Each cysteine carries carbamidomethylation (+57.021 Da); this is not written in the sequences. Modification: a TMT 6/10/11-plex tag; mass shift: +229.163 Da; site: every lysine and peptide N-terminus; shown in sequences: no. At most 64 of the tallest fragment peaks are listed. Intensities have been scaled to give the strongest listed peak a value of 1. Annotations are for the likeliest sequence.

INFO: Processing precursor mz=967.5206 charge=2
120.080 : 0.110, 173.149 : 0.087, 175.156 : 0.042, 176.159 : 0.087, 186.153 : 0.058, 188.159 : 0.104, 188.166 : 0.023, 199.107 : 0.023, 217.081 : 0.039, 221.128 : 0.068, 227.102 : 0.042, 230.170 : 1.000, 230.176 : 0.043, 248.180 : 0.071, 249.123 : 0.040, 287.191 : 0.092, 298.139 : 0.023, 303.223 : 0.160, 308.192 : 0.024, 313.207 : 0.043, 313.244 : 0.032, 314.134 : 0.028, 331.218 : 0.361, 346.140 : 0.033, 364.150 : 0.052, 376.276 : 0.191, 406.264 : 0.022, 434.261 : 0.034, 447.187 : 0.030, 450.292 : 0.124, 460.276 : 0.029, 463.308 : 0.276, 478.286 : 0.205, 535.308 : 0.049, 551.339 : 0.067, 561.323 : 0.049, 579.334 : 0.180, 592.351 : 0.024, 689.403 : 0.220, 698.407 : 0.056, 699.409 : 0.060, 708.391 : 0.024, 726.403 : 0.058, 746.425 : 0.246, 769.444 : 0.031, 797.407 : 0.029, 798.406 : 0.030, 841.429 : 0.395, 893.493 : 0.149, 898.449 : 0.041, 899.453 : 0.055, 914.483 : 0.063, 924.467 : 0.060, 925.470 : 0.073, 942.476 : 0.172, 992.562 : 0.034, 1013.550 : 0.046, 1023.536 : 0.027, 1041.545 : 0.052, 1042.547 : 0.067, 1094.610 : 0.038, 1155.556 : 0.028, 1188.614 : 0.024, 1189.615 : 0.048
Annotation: 376.276 is y1, 463.308 is y2, 592.351 is y3, 689.403 is y4, 746.425 is y5, 893.493 is y6, 992.562 is y7, 331.218 is b1, 478.286 is b2, 579.334 is b3, 726.403 is b4, 841.429 is b5, 942.476 is b6, 1041.545 is b7, 1188.614 is b8, 460.276 is b2-H2O, 561.323 is b3-H2O, 708.391 is b4-H2O, 924.467 is b6-H2O, 1023.536 is b7-H2O, 303.223 is a1, 450.292 is a2, 551.339 is a3, 698.407 is a4, 914.483 is a6, 1013.550 is a7, 199.107 is int(PE-CO), 217.081 is int(DT), 221.128 is int(FT-CO), 227.102 is int(PE), 249.123 is int(FT), 314.134 is int(PES), 346.140 is int(TFD-H2O), 364.150 is int(TFD), 120.080 is Imm-F, 230.170 is tag ion, 1042.547 is b7 13C
Proposed peptide: TFTFDTVFGPESK (99%)
Modified residues: only the fixed ones | Chemical formula: C85[13C]8H138N16[15N]2O26 | Monoisotopic mass: 1933.0239 Da | Precursor error: +1.4 ppm | Cleavages seen: 12 of 12 | Precursor neutral mass: 1933.027 Da

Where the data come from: The sample originates from Rattus norvegicus. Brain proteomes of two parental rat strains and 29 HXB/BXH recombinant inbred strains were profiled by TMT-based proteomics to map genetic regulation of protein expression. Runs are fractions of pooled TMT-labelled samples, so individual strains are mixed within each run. Sample conditions: material: whole brain. Protease: trypsin. Instrument: Orbitrap Fusion; fragmentation: HCD.